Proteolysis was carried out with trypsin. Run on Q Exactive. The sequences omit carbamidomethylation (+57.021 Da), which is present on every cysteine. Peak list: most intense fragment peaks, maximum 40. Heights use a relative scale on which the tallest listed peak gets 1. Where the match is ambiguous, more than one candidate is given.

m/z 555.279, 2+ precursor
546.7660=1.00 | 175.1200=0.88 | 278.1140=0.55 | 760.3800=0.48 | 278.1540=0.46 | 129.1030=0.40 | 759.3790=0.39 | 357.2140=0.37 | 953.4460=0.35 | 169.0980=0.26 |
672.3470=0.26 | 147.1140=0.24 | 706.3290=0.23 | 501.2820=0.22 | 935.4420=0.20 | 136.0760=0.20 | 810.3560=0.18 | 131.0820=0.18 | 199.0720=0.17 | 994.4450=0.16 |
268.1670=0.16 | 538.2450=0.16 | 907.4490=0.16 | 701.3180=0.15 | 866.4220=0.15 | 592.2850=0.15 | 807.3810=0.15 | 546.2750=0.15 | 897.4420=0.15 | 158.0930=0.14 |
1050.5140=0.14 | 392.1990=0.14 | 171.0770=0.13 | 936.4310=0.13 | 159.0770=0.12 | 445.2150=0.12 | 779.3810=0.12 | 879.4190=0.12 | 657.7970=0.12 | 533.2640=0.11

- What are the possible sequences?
  RSSNFNTQR [confident]

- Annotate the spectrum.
  546.7660 [p-NH3(2+)] | 175.1200 [y1] | 953.4460 [y8] | 706.3290 [b6] | 935.4420 [b8] | 866.4220 [y7] | 592.2850 [b5] | 807.3810 [b7] | 546.2750 [p-H2O(2+)] | 158.0930 [y1-NH3] | 936.4310 [y8-NH3] | 445.2150 [b4] | 779.3810 [y6]

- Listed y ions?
  y1, y6, y7 and y8.

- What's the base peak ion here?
  m/z 546.7660, ion p-NH3(2+), the whole peptide after loss of ammonia.

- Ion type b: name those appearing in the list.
  b4, b5, b6, b7 and b8.

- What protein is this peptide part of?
  GDP-mannose 4,6 dehydratase 2 (MUR1, P93031), residues 61 to 69; number of other genes with the same peptide: 3.